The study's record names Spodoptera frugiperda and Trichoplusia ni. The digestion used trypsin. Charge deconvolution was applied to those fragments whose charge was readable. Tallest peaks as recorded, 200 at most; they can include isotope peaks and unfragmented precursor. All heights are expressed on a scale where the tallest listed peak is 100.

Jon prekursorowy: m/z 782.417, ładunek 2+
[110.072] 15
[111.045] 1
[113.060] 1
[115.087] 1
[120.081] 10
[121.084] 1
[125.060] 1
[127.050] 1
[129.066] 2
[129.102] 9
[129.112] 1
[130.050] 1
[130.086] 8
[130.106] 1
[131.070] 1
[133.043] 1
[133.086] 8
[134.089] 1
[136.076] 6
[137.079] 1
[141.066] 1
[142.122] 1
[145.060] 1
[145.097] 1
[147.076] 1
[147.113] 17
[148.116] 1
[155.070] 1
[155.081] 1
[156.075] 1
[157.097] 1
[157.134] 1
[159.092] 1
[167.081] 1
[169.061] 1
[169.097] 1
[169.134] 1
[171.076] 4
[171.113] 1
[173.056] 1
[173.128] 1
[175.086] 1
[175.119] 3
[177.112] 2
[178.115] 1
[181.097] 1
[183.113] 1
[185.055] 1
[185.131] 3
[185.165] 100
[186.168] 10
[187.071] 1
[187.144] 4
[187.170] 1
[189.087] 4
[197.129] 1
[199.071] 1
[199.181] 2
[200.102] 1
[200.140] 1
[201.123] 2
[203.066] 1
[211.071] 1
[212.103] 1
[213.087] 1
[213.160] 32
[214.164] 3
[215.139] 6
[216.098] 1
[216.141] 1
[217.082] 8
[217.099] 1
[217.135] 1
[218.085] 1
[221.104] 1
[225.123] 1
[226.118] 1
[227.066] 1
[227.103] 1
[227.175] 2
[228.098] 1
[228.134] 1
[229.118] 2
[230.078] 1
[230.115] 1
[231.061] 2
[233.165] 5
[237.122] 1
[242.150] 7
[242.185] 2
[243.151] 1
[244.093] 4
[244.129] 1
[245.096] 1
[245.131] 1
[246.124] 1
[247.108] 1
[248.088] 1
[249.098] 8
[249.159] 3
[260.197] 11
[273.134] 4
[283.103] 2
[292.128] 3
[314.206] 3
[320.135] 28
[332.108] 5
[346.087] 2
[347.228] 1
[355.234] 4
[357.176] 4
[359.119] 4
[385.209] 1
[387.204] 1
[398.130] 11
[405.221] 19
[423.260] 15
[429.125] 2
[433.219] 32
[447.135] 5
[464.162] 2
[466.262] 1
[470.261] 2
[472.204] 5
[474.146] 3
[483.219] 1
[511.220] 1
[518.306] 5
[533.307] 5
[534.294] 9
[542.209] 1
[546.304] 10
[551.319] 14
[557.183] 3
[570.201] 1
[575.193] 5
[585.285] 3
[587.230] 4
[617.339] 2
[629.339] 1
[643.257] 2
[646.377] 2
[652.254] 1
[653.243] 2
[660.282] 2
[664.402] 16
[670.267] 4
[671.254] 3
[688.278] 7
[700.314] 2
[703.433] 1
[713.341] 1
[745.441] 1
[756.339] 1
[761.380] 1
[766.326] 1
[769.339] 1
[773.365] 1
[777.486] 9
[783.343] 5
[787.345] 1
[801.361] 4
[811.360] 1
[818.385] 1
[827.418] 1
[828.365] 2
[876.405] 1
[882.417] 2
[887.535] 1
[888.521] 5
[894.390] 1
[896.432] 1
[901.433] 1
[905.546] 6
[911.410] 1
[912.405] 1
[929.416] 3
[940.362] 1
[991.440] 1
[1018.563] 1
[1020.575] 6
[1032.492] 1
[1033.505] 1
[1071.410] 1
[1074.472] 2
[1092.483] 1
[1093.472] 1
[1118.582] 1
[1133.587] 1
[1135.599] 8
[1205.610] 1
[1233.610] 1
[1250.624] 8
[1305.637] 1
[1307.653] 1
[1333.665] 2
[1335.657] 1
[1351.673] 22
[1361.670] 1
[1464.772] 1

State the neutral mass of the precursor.
First m/z − 1.00728, then × 2: 1562.819 Da.

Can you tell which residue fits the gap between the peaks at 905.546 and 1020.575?
The spacing of 115.029 matches aspartate (D), whose residue mass is 115.027.

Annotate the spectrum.
147.113: y(1) +K, 260.197: y(2) +L, 423.260: y(3) +Y, 551.319: y(4) +Q, 664.402: y(5) +L, 777.486: y(6) +L, 905.546: y(7) +Q, 1020.575: y(8) +D, 1135.599: y(9) +D, 1250.624: y(10) +D, 1351.673: y(11) +T, 213.160: b(2) +VI, 314.206: b(3) +T, 787.345: b(7), 129.102: y(1)-18, 130.086: y(1)-17, 242.185: y(2)-18, 533.307: y(4)-18, 534.294: y(4)-17, 888.521: y(7)-17, 1118.582: y(9)-17, 1233.610: y(10)-17, 1333.665: y(11)-18, 769.339: b(7)-18, 882.417: b(8)-18, 185.165: a(2), 187.144: int. IT-28, 189.087: int. TD-28, 197.129: int. IT-18, 199.071: int. TD-18, 199.181: int. LL-28, 203.066: int. DD-28, 215.139: int. IT, 216.098: int. DQ-28, 217.082: int. TD, 227.175: int. LL, 231.061: int. DD, 242.150: int. QL, 244.093: int. DQ, 292.128: int. QY, 332.108: int. TDD, 346.087: int. DDD, 355.234: int. QLL, 357.176: int. DQL, 359.119: int. DDQ, 447.135: int. TDDD, 470.261: int. DQLL, 472.204: int. DDQL, 474.146: int. DDDQ, 136.076: Y immonium, 137.079: Y immonium M+1, 148.116: y(1) M+1, 186.168: a(2) M+1, 187.170: a(2) M+2, 214.164: b(2) M+1, 216.141: int. IT M+1, 218.085: int. TD M+1, 243.151: int. QL M+1, 245.096: int. DQ M+1

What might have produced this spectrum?
VITDDDQLLQYLK, probability 99%

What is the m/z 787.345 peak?
m/z 787.345 represents b(7), namely the first 7 residues (VITDDDQ), charge 1+.

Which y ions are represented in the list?
y1, y2, y3, y4, y5, y6, y7, y8, y9, y10 and y11.